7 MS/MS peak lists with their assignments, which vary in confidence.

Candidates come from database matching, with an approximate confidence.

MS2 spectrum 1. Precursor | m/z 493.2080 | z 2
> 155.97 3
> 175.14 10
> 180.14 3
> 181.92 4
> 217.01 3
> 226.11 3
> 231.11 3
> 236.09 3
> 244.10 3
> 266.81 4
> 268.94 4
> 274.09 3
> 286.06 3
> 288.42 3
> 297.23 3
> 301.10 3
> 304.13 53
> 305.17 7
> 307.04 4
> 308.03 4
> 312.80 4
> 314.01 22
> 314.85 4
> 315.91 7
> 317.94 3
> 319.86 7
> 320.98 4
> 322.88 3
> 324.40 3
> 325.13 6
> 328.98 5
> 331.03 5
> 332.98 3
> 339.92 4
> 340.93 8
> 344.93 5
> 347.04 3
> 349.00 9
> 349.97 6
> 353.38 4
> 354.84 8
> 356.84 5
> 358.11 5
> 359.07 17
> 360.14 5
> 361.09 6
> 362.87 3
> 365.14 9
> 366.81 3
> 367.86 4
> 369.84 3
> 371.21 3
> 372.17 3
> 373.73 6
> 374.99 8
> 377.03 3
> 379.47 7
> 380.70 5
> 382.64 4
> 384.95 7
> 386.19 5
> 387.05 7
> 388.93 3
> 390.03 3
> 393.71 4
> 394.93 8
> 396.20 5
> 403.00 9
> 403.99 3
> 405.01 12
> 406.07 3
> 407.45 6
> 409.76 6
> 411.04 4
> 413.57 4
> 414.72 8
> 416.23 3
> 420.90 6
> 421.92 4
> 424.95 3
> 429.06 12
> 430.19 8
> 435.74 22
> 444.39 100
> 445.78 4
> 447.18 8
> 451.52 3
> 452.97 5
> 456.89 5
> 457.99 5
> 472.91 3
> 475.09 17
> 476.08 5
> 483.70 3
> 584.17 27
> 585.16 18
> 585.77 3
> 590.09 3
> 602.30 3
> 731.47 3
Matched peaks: no ion series assigned
Matches: unassigned
Neutral mass: 984.401 Da

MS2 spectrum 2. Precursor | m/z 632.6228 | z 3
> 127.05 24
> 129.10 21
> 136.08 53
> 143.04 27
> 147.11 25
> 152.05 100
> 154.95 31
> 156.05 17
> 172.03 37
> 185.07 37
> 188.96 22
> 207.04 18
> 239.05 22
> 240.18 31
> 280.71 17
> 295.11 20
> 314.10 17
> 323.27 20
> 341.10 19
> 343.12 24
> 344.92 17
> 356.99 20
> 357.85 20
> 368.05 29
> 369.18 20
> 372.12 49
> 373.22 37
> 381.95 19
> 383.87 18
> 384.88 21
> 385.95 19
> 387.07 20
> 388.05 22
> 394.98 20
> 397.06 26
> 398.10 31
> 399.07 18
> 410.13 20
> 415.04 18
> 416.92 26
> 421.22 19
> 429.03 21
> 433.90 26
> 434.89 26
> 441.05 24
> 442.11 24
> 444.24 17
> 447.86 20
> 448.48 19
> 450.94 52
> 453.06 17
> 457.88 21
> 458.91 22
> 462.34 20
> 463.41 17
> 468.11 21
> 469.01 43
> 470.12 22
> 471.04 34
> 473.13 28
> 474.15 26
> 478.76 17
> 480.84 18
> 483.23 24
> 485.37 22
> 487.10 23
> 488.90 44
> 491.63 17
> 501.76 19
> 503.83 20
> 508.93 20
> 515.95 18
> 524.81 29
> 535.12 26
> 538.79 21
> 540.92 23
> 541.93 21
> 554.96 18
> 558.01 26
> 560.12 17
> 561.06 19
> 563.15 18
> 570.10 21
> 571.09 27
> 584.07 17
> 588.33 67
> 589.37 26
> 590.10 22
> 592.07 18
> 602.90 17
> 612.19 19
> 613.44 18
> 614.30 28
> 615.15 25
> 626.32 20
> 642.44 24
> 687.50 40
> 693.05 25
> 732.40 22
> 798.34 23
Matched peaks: y1 = 147.11 | y3 = 372.12 | b2 = 172.03 | y5-H3PO4 = 588.33 | y6-H3PO4 = 687.50 | y5-H3PO4 M+1 = 589.37
Matches:
  GNLETHEDSQVFS(+79.97)PKK (confidence 0.98)
Precursor error: +0.2 ppm
Bonds covered: 3 of 15
Neutral mass: 1894.847 Da
Residues whose order the peaks leave open: G1-N2, L3-S13, P14-K15

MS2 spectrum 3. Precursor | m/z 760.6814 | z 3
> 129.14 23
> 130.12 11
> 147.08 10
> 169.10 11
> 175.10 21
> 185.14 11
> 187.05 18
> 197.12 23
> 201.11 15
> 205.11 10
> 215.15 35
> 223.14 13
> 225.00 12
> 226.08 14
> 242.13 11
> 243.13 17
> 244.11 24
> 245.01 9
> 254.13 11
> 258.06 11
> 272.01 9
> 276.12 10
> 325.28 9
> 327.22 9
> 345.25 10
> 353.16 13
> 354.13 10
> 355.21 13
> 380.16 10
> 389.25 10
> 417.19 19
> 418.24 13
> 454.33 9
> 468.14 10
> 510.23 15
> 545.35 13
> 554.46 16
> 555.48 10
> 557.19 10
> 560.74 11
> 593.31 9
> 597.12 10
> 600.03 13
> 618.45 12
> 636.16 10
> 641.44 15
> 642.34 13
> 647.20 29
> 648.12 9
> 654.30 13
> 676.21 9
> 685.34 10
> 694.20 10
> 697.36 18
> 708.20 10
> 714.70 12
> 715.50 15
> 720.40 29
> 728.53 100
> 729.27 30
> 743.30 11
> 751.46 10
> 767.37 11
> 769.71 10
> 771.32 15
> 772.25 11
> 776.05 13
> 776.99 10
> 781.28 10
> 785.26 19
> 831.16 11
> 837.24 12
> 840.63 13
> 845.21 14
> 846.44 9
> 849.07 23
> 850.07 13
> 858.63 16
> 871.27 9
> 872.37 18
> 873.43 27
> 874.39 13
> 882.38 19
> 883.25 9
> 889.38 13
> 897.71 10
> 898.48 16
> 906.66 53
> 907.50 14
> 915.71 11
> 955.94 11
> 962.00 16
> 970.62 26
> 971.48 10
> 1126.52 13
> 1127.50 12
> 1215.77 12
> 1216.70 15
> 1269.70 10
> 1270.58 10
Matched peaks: y1 = 175.10 | y2 = 276.12 | y4 = 510.23 | y6 = 654.30 | y7 = 767.37 | b2 = 243.13 | b6 = 743.30 | y16-H3PO4^2+ = 906.66 | b3-H2O = 353.16 | b7-H2O = 872.37 | a2 = 215.15 | b4-H2O or y8^2+ = 468.14 | y5 or b5-NH3 = 597.12
Matches:
  ELQDQEFGKRDS(+79.97)LGSFSTR (confidence 0.98)
Precursor error: +0.2 ppm
Bonds covered: 7 of 18
Neutral mass: 2279.022 Da
Residues whose order the peaks leave open: E1-L2, Q3-E6, F7-S12, G14-S15, F16-S17

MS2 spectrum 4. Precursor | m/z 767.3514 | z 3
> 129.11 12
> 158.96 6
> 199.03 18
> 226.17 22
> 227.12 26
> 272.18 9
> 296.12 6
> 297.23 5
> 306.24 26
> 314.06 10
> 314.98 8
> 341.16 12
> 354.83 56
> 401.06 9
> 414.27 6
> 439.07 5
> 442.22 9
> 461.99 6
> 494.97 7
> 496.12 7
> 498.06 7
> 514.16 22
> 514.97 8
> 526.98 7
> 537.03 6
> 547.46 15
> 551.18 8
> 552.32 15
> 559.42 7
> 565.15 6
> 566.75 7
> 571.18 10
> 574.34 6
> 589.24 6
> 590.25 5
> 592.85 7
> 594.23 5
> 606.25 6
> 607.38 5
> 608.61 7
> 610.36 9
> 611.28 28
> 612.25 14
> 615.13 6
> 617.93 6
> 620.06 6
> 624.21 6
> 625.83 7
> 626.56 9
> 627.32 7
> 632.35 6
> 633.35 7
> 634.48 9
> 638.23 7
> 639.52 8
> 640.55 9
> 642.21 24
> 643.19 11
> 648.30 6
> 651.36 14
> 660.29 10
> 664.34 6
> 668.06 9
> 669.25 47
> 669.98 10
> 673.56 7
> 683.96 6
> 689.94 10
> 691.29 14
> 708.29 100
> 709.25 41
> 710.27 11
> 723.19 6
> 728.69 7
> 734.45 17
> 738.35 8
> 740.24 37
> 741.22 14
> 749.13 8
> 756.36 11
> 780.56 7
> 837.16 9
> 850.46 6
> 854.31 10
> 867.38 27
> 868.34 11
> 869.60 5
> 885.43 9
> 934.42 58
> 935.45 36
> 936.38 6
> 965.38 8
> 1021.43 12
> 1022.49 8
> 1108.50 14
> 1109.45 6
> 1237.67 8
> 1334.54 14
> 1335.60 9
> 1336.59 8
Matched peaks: y5 = 514.16 | y6 = 611.28 | y6^2+ = 306.24 | y7 = 708.29 | y7^2+ = 354.83 | y9 = 934.42 | y10 = 1021.43 | y11 = 1108.50 | y12 = 1237.67 | y13 = 1334.54 | y13^2+ = 668.06 | y15^2+ = 780.56 | b2 = 272.18 | b3 = 439.07 | b5 = 669.25 | b6 = 740.24 | b7 = 837.16 | b8 = 965.38 | b19^3+ = 689.94 | y6-NH3 = 594.23 | y7-NH3 = 691.29 | y12-H2O^2+ = 610.36 | b3-H3PO4 = 341.16 | b4-H3PO4 = 442.22 | b5-H3PO4 = 571.18 | b6-H3PO4 = 642.21 | b8-H3PO4 = 867.38 | b10-H3PO4^2+ = 547.46 | b12-H3PO4^2+ = 634.48 | a1 = 129.11 | p-H3PO4^3+ = 734.45 | y5 M+1 = 514.97 | y6 M+1 = 612.25 | b6-H3PO4 M+1 = 643.19 | y7 M+1 = 709.25 | b6 M+1 = 741.22 | b8-H3PO4 M+1 = 868.34 | y9 M+1 = 935.45 | y10 M+1 = 1022.49 | y11 M+1 = 1109.45 | y13 M+1 = 1335.60
Matches:
  RDS(+79.97)TEAPKPESSPEPPPGQGR with an M+1 precursor (confidence 0.90)
  RDST(+79.97)EAPKPESSPEPPPGQGR with an M+1 precursor (confidence 0.05)
Bonds covered: 14 of 20
Neutral mass: 2299.032 Da (M+1 peak)
Residues whose order the peaks leave open: R1-D2, T4-E5, P13-E14, P17-Q19, G20-R21

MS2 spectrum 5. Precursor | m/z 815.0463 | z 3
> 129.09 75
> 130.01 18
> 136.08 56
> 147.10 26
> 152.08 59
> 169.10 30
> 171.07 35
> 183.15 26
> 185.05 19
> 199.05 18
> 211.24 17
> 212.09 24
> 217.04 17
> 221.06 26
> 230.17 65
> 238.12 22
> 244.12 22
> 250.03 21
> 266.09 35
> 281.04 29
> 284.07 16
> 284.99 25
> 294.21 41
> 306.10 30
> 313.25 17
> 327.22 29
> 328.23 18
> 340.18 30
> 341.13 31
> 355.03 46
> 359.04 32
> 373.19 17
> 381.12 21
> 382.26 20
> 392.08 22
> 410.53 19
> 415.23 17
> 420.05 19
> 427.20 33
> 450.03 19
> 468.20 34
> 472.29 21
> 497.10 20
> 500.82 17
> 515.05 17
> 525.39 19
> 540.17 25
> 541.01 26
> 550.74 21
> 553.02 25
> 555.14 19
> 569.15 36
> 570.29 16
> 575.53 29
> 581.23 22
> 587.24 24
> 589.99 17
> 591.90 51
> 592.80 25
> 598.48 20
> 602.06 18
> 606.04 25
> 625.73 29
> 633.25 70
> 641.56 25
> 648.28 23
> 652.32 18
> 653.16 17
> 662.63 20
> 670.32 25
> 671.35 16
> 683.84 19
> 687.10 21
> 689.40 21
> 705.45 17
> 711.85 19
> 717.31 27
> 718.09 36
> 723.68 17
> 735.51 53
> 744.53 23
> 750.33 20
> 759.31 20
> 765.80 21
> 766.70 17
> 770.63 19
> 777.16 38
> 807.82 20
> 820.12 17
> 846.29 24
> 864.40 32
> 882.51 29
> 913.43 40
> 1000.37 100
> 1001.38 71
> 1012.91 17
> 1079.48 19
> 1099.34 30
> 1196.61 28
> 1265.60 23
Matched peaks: y1 = 147.10 | y2 = 294.21 | y3 = 381.12 | y4 = 468.20 | y5 = 569.15 | y6 = 670.32 | y8 = 913.43 | y9 = 1000.37 | y9^2+ = 500.82 | y10 = 1099.34 | y11 = 1196.61 | b8 = 882.51 | b10^2+ = 541.01 | b14^2+ = 765.80 | y1-H2O = 129.09 | y6-H2O = 652.32 | y12-H3PO4^2+ = 633.25 | b6-H2O = 648.28 | b8-H2O = 864.40 | b11-H3PO4^2+ = 575.53 | a2 = 199.05 | y5 M+1 = 570.29 | y9 M+1 = 1001.38
Matches:
  EPTKPLESPTS(+79.97)PVSNETTSSFK (confidence 0.90)
Precursor error: -1.3 ppm
Bonds covered: 12 of 21
Neutral mass: 2442.117 Da
Residues whose order the peaks leave open: E1-S8, P9-T10, N15-E16

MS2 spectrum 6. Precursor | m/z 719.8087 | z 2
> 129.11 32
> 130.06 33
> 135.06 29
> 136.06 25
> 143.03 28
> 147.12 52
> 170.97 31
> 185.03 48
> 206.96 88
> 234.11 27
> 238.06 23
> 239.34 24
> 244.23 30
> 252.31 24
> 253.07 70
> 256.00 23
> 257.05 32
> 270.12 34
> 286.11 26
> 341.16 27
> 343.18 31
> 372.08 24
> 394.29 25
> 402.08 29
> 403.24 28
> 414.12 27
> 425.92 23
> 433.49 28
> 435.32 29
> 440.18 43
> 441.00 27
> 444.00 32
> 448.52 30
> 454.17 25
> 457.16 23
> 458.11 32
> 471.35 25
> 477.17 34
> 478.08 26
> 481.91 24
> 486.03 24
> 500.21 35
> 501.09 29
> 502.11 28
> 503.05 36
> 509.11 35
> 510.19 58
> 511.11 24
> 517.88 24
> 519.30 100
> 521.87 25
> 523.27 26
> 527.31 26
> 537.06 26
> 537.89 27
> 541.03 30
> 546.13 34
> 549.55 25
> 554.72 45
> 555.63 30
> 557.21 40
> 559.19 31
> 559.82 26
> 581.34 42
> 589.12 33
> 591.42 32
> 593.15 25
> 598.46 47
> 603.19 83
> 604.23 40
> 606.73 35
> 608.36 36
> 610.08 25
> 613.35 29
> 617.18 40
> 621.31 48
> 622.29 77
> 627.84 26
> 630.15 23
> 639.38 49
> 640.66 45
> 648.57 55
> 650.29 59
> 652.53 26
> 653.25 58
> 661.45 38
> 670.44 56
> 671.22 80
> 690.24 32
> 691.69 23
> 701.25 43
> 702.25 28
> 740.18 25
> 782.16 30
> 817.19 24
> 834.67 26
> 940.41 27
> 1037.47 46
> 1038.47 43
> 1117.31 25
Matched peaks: y1 = 147.12 | y3 = 343.18 | y5 = 527.31 | y10 = 1038.47 | b5 = 458.11 | b6 = 559.19 | y1-H2O = 129.11 | y7-H3PO4 = 653.25 | y10-H3PO4 = 940.41 | y11-H3PO4 = 1037.47 | b3-H2O = 286.11 | b5-H2O = 440.18 | p-H3PO4^2+ = 671.22
Matches:
  STDPGTEGS(+79.97)PSPVK (confidence 0.60)
  STDPGTEGSPS(+79.97)PVK (confidence 0.25)
  STDPGT(+79.97)EGSPSPVK (confidence 0.05)
Neutral mass: 1437.603 Da

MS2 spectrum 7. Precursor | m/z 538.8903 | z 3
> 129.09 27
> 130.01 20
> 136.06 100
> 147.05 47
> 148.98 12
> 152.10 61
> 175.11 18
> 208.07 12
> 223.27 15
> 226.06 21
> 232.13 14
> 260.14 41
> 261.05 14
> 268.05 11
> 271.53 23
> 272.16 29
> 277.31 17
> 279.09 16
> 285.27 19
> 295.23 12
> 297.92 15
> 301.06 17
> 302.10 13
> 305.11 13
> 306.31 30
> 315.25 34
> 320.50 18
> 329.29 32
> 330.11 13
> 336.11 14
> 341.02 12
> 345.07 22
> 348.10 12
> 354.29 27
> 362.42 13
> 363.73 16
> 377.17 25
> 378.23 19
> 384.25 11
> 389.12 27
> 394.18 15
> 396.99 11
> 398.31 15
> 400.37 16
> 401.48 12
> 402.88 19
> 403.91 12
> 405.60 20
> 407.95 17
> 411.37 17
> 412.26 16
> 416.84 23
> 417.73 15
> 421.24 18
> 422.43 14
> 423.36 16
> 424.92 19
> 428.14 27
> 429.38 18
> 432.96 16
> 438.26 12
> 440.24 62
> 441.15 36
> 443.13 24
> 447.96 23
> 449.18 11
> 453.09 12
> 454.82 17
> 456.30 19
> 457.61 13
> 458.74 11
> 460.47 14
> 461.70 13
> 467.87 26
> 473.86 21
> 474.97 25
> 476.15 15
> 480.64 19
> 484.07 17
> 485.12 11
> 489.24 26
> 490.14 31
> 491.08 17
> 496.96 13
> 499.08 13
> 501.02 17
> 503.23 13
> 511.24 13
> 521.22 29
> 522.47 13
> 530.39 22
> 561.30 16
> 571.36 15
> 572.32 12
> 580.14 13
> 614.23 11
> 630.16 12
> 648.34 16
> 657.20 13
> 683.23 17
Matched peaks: y1 = 147.05 | y2 = 260.14 | y4 = 490.14 | y5 = 561.30 | y6 = 648.34 | a1 or y1-H2O = 129.09
Matches:
  RKSS(+79.97)FS(+79.97)NSADDIK (confidence 0.35)
  RKS(+79.97)SFS(+79.97)NSADDIK (confidence 0.30)
  RKS(+79.97)S(+79.97)FSNSADDIK (confidence 0.25)
Neutral mass: 1613.649 Da

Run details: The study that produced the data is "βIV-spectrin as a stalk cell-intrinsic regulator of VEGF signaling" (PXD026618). Sample from Mus musculus. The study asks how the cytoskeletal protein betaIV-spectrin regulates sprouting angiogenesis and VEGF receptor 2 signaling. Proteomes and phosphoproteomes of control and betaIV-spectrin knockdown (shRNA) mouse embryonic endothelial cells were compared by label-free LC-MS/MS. Run on Orbitrap Fusion Lumos. Low-resolution MS/MS; allow 0.5 m/z on fragment masses.